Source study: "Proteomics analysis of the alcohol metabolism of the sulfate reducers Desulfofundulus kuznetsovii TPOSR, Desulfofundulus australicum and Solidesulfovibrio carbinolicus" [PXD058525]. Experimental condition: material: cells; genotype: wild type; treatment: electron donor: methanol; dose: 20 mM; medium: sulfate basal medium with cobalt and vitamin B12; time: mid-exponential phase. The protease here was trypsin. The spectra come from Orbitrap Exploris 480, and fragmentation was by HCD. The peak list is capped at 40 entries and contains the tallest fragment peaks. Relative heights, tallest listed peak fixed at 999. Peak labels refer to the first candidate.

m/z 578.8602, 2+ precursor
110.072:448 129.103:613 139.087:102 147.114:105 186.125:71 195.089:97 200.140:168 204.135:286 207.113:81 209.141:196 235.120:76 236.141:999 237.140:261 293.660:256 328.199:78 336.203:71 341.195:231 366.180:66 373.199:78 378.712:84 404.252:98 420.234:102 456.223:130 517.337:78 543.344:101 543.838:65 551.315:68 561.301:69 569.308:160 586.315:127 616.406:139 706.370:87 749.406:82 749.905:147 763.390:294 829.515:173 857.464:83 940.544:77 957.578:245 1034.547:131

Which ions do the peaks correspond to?
147.114 y1 +K, 204.135 y2 +G, 404.252 y4 +TV, 517.337 y5 +L, 616.406 y6 +V, 829.515 y8 +NV, 957.578 y9 +Q, 543.344 y10++ +K, 200.140 b2 +AK, 328.199 b3 +Q, 129.103 y1-H2O, 186.125 y2-H2O, 940.544 y9-NH3

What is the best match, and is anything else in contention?
1. AKQNVVLTVGK: confident

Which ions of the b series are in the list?
b2 and b3.

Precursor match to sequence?
Compared with the calculated m/z (578.8561), the error amounts to +7.2 ppm.

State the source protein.
Exopolyphosphatase (C3Y92_16750, A0A4P6HQ17, Solidesulfovibrio carbinolicus), residues 243 to 253.

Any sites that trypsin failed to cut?
The enzyme failed to cut after K2, giving a count of 1.